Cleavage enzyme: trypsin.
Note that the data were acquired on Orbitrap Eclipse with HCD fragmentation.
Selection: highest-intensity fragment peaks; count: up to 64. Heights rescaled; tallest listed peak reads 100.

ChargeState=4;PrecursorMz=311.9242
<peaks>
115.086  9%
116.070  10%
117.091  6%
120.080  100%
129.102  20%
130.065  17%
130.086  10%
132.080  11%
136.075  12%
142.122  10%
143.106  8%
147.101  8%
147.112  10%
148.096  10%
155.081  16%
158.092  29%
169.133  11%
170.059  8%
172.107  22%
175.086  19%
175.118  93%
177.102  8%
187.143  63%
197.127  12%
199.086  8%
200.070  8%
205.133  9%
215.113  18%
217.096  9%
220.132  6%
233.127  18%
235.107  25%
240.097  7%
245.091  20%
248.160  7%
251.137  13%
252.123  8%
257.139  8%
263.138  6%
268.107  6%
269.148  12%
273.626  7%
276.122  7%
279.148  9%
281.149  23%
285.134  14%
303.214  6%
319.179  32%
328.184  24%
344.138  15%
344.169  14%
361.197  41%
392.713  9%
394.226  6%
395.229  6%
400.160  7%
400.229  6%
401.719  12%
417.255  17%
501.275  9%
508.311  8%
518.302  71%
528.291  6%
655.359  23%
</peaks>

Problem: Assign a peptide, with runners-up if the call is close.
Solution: LTLDFHTNKR (confidence 99%)

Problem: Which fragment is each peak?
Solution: {"imm F": 120.080, "y1-NH3": 158.092, "y1": 175.118, "a2": 187.143, "b2-H2O": 197.127, "internal FH-CO": 257.139, "internal FH": 285.134, "y2": 303.214, "y5-H2O^2": 319.179, "y5^2": 328.184, "y6-H2O^2": 392.713, "internal DFH": 400.160, "y3-NH3": 400.229, "y6^2": 401.719, "y3": 417.255, "y4-NH3": 501.275, "y4": 518.302, "y5": 655.359}

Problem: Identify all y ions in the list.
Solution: y1, y2, y3, y4, y5 and y6.

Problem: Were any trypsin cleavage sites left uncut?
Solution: Missed cleavages: 1; C-terminal to K9.

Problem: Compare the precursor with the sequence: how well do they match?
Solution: theoretical_mz=311.9241; error=+0.3 ppm.

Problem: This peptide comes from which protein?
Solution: Small ribosomal subunit protein eS17 (RpS17, P17704), residues 24 to 33.